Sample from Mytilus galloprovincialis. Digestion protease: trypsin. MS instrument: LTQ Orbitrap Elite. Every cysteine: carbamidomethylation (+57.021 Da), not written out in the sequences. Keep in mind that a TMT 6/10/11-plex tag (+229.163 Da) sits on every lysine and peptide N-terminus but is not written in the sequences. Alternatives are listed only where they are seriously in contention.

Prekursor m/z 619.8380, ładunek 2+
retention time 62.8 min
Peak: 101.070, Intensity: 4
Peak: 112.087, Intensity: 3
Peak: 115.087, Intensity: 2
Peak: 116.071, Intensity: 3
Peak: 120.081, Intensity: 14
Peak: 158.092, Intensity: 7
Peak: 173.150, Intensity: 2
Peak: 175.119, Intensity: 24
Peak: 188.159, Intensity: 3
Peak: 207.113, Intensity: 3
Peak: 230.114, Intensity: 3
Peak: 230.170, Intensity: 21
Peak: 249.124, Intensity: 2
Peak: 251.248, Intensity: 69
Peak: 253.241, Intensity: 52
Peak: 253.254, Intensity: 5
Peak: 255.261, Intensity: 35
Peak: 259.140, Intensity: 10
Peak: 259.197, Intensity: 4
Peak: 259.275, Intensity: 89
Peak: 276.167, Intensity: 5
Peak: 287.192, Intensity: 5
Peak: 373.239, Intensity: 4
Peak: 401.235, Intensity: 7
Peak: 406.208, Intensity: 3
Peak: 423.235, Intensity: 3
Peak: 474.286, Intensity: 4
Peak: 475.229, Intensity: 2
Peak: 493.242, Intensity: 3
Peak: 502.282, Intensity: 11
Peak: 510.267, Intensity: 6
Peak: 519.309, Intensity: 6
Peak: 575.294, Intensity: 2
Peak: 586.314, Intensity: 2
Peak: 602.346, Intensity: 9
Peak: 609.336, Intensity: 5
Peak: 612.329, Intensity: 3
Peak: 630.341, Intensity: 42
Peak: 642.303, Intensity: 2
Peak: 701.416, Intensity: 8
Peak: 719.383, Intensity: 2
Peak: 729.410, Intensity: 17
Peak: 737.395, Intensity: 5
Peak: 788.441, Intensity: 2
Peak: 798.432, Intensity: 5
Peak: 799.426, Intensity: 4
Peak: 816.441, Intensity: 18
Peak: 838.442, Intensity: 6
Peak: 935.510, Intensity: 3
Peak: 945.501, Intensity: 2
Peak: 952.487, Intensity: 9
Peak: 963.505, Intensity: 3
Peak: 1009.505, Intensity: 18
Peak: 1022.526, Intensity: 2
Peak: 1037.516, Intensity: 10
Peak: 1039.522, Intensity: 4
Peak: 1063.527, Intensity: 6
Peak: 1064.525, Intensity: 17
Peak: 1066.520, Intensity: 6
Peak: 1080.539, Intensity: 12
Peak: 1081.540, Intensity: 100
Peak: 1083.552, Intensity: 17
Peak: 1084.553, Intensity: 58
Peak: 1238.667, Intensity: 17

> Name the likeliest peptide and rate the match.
{"GNTQVSFTR": 0.99}

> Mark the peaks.
630.341 (b4), 175.119 (y1), 230.170 (whole tag), 816.441 (b6), 729.410 (b5), 1238.667 (precursor), 120.081 (imm. F), 502.282 (b3), 259.140 (y2-NH3), 602.346 (a4), 952.487 (y8), 701.416 (a5), 401.235 (b2), 158.092 (y1-NH3), 838.442 (y7), 510.267 (y4), 737.395 (y6), 798.432 (b6-H2O), 276.167 (y2), 287.192 (b1), 609.336 (y5), 474.286 (a3), 101.070 (imm. Q), 373.239 (a2), 259.197 (a1), 406.208 (y3-NH3), 935.510 (a7), 112.087 (imm. R-NH3), 423.235 (y3), 963.505 (b7), 493.242 (y4-NH3), 612.329 (b4-H2O), 945.501 (b7-H2O), 719.383 (y6-H2O)

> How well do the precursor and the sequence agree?
The calculated m/z comes out at 619.8382, for an error of -0.3 ppm.